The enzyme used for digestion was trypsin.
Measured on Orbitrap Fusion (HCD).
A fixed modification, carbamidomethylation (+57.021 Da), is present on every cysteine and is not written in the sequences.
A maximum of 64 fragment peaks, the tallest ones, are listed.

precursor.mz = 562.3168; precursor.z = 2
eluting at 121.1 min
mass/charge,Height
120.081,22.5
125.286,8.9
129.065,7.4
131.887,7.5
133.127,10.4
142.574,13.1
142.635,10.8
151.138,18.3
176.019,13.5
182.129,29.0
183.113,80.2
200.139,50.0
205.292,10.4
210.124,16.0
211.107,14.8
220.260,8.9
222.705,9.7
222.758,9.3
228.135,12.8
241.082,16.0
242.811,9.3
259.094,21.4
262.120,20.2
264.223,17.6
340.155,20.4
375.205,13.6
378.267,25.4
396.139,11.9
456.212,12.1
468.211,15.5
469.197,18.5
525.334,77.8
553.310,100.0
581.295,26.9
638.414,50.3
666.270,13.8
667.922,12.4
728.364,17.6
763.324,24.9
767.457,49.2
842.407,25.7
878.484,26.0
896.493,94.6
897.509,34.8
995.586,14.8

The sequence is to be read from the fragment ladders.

The neutral mass of the precursor (m/z 562.3168, 2+) is 1122.619 Da.

y series | from C-terminus | start H2O + H+ (19.018):
y1 151.138: +132.120 = K(+4.03)
y2 264.223: +113.085 = L/I
y3 378.267: +114.044 = N
y4 525.334: +147.067 = F
y5 638.414: +113.080 = L/I
y6 767.457: +129.043 = E
y7 896.493: +129.036 = E
Last y ion to MH+: 227.13 = a gap that may be A + R, or L/I + N, or Q + V (this step gives no order)

These steps get as far as [gap 227.13]EELFNLK[+4.0251], leaving the gaps open. Mass does not tell L from I, so L stands for either.

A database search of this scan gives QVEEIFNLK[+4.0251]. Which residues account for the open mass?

Gap 227.13 -> QV (227.127)
The peptide's calculated mass is 1122.622 Da.

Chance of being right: 99%
Fragment assignments: 553.310 (p-H2O(2+)), 896.493 (y7), 525.334 (y4), 638.414 (y5), 200.139 (a2), 767.457 (y6), 581.295 (b5-H2O), 878.484 (y7-H2O), 842.407 (b7-H2O), 378.267 (y3), 120.081 (immonium F), 259.094 (internal EE), 340.155 (b3-NH3), 262.120 (internal FN), 469.197 (b4-NH3), 151.138 (y1), 264.223 (y2), 728.364 (b6-H2O), 241.082 (internal EE-H2O), 210.124 (b2-H2O), 468.211 (b4-H2O), 995.586 (y8), 211.107 (b2-NH3), 375.205 (internal IFN), 228.135 (b2), 133.127 (y1-H2O)